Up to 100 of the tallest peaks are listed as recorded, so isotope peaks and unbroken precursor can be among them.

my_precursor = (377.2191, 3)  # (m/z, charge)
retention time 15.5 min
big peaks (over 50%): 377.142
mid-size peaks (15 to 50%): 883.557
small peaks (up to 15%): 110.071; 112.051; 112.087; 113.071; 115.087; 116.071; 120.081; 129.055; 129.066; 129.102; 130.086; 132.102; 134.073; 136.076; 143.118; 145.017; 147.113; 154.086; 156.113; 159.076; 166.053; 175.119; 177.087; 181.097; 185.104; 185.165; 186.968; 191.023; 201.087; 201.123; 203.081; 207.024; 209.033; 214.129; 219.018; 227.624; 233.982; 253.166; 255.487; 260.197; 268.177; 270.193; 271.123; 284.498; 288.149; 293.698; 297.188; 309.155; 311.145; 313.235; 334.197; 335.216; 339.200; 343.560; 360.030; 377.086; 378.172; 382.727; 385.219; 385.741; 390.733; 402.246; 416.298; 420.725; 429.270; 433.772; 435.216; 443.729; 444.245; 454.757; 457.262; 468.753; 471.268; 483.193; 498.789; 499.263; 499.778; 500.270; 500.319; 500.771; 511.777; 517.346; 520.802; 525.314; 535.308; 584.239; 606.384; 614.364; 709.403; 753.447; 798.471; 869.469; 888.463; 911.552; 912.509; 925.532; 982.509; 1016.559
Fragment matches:
112.087	R-NH3 immonium
132.102	y1
253.166	b2-NH3
260.197	y2
270.193	b2
385.219	b3
416.298	y3
471.268	a4
499.263	b4
499.778	b8++
500.270	b4 M+1
500.319	y4-NH3
517.346	y4
614.364	y5-NH3
1016.559	y8
Top candidate: LRDNNTRKL
How sure: almost certain
Mods: none
Error: -0.8 ppm
Cleavages seen: 8 of 8
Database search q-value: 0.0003
Protein: Dedicator of cytokinesis protein 1 (DOCK1, Q14185)
Order not shown by the fragments: none

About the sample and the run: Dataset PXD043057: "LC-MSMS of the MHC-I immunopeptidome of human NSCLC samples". Taxonomy: Homo sapiens. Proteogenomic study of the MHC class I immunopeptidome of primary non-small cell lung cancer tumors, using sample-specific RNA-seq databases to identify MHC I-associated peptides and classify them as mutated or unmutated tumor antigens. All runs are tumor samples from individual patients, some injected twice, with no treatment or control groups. The sample: material: lung tumor tissue; clinical group: non-small cell lung carcinoma; extract: MHC class I immunoprecipitation (W6/32), eluted peptides. Was there a digestion step? No, the peptides were measured without protease treatment. Instrument for these spectra: orbitrap.